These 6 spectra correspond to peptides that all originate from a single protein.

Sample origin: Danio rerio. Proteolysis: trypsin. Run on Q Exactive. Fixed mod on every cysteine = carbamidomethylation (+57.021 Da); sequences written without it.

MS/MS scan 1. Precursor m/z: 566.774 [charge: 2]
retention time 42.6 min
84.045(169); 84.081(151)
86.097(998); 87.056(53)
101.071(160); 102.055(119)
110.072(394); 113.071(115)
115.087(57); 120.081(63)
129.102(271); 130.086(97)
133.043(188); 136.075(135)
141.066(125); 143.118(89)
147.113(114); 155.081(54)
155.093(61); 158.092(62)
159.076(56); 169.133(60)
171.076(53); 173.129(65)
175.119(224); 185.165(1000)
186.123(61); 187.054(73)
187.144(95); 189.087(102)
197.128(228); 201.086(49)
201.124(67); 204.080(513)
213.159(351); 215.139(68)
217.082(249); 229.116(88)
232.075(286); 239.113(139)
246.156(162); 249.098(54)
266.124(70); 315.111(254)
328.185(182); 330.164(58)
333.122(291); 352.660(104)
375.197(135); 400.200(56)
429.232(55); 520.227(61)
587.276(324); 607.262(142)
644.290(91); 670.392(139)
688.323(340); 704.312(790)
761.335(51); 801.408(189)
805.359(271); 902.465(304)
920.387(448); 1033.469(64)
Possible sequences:
#1 VLDTPSACNR	very strong, 99%
Ions assigned: 175.119 = y1 | 520.227 = y4 | 607.262 = y5 | 704.312 = y6 | 352.660 = y6++ | 805.359 = y7 | 920.387 = y8 | 1033.469 = y9 | 213.159 = b2 | 328.185 = b3 | 429.232 = b4 | 158.092 = y1-NH3 | 185.165 = a2 | 330.164 = int LDT | 86.097 = L/I immonium | 87.056 = N immonium | 133.043 = C(cam) immonium
Probable co-eluting peptide: CATITPDEAR (2+), giving 232.075 = b2 | 246.156 = y2 | 333.122 = b3 | 375.197 = y3 | 587.276 = y5 | 688.323 = y6 | 801.408 = y7

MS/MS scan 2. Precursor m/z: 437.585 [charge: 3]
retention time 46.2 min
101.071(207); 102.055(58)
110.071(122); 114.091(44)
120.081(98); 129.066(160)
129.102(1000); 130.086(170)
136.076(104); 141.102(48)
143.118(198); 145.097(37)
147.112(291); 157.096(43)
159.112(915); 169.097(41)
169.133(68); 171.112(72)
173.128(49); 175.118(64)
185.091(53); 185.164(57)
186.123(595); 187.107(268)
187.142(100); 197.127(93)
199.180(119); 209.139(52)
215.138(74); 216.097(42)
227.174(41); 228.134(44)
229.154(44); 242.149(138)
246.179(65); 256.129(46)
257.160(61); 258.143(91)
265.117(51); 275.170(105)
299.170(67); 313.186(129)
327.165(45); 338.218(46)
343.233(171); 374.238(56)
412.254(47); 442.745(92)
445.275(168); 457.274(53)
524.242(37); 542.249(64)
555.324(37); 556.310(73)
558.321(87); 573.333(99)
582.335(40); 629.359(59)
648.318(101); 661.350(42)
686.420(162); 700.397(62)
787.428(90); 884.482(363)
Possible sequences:
#1 AGIGKPSAATNPVK	very strong, 99%
Ions assigned: 147.112 = y1 | 246.179 = y2 | 343.233 = y3 | 457.274 = y4 | 558.321 = y5 | 629.359 = y6 | 700.397 = y7 | 787.428 = y8 | 884.482 = y9 | 442.745 = y9++ | 129.066 = b2 | 242.149 = b3 | 299.170 = b4 | 129.102 = y1-H2O | 130.086 = y1-NH3 | 229.154 = y2-NH3 | 101.071 = a2 | 228.134 = int GIG | 256.129 = int PSA | 313.186 = int KPS | 327.165 = int PSAA

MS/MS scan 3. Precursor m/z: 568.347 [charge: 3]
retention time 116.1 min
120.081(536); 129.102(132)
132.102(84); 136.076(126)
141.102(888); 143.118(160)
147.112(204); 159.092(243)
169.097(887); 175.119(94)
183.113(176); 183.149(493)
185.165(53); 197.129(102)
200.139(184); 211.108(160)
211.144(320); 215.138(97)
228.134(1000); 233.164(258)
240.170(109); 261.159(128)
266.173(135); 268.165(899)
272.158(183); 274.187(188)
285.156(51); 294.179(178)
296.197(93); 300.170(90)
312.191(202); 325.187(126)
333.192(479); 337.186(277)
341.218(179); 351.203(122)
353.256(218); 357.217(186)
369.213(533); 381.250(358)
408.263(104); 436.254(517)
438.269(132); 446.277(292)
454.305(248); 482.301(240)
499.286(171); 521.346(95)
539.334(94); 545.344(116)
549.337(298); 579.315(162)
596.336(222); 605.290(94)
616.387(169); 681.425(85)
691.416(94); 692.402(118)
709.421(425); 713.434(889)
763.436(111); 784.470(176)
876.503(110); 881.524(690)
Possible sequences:
#1 LNIPITGIPAPAVIWK	very strong, 99%
Ions assigned: 147.112 = y1 | 333.192 = y2 | 446.277 = y3 | 545.344 = y4 | 616.387 = y5 | 713.434 = y6 | 357.217 = y6++ | 784.470 = y7 | 881.524 = y8 | 228.134 = b2 | 341.218 = b3 | 438.269 = b4 | 709.421 = b7 | 129.102 = y1-H2O | 211.108 = b2-NH3 | 691.416 = b7-H2O | 692.402 = b7-NH3 | 200.139 = a2 | 681.425 = a7 | 268.165 = int GIP | 272.158 = int ITG | 294.179 = int PIT-H2O | 312.191 = int PIT | 325.187 = int NIP | 337.186 = int PAPA | 369.213 = int PITG | 381.250 = int PAVI | 436.254 = int PAPAV | 549.337 = int PAPAVI | 159.092 = W immonium

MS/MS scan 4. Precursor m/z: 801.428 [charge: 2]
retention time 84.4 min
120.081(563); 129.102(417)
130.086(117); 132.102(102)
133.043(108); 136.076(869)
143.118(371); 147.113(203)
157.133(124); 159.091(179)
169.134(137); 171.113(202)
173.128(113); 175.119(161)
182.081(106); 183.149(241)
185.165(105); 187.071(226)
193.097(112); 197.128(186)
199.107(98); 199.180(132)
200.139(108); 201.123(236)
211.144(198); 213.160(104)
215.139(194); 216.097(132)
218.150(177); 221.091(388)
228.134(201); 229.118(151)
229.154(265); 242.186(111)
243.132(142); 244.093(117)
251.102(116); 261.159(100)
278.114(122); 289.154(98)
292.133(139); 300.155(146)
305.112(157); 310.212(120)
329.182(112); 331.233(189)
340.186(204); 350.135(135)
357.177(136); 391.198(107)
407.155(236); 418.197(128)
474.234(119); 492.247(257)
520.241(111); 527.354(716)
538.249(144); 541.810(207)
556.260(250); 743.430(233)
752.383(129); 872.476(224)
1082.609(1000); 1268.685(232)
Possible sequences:
#1 YGIGEPLESEPVLAK	very strong, 99%
Ions assigned: 147.113 = y1 | 218.150 = y2 | 331.233 = y3 | 527.354 = y5 | 743.430 = y7 | 872.476 = y8 | 1082.609 = y10 | 541.810 = y10++ | 1268.685 = y12 | 221.091 = b2 | 391.198 = b4 | 520.241 = b5 | 129.102 = y1-H2O | 130.086 = y1-NH3 | 200.139 = y2-H2O | 201.123 = y2-NH3 | 193.097 = a2 | 492.247 = a5 | 228.134 = int GIG | 300.155 = int IGE | 310.212 = int PVL | 340.186 = int EPL | 357.177 = int GIGE | 556.260 = int PLESE | 136.076 = Y immonium

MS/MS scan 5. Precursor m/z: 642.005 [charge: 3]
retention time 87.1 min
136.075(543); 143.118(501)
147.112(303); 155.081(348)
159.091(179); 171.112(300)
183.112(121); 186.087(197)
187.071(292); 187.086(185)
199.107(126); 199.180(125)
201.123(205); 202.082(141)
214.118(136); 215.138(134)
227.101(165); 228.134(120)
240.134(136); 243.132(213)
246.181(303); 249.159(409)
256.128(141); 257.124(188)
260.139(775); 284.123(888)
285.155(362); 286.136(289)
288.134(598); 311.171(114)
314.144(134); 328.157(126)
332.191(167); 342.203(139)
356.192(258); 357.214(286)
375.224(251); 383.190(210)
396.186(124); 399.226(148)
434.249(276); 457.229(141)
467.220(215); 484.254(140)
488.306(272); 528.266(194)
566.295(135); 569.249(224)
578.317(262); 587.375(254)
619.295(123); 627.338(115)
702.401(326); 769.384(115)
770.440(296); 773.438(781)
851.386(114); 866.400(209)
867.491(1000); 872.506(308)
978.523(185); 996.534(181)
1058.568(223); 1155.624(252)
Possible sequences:
#1 AVNAAGVGEPGEVADVIEVK	very strong, 99%
Ions assigned: 147.112 = y1 | 246.181 = y2 | 375.224 = y3 | 488.306 = y4 | 587.375 = y5 | 702.401 = y6 | 773.438 = y7 | 872.506 = y8 | 1058.568 = y10 | 1155.624 = y11 | 578.317 = y11++ | 171.112 = b2 | 285.155 = b3 | 356.192 = b4 | 484.254 = b6 | 769.384 = b9 | 357.214 = y3-H2O | 467.220 = b6-NH3 | 566.295 = b7-NH3 | 143.118 = a2 | 214.118 = int GVG | 228.134 = int AGV | 257.124 = int NAA | 284.123 = int GEP | 314.144 = int NAAG | 342.203 = int VIE | 383.190 = int VGEP | 457.229 = int DVIE

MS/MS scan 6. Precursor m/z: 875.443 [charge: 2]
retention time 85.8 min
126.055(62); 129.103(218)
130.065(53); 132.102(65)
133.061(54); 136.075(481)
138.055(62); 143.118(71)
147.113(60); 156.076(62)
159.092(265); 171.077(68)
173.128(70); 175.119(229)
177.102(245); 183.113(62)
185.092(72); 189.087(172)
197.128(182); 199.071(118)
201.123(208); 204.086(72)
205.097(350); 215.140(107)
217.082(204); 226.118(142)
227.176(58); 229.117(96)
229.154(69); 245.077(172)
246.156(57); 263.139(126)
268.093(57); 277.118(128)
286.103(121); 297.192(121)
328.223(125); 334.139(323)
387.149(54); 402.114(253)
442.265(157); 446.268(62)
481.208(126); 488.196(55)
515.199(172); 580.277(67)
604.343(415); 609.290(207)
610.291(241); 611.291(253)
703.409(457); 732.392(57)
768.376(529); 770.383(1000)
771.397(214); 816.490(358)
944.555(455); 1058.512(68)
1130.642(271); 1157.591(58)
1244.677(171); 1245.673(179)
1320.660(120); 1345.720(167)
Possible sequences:
#1 DTSTTNWQIVSATVAR	very strong, 99%
Ions assigned: 175.119 = y1 | 246.156 = y2 | 446.268 = y4 | 604.343 = y6 | 703.409 = y7 | 816.490 = y8 | 944.555 = y9 | 1130.642 = y10 | 1244.677 = y11 | 1345.720 = y12 | 217.082 = b2 | 199.071 = b2-H2O | 286.103 = b3-H2O | 387.149 = b4-H2O | 488.196 = b5-H2O | 189.087 = a2 | 159.092 = W immonium | 1245.673 = y11 M+1

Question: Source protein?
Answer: Titin isoform X1 (ttn.2, A0AC58GHF7).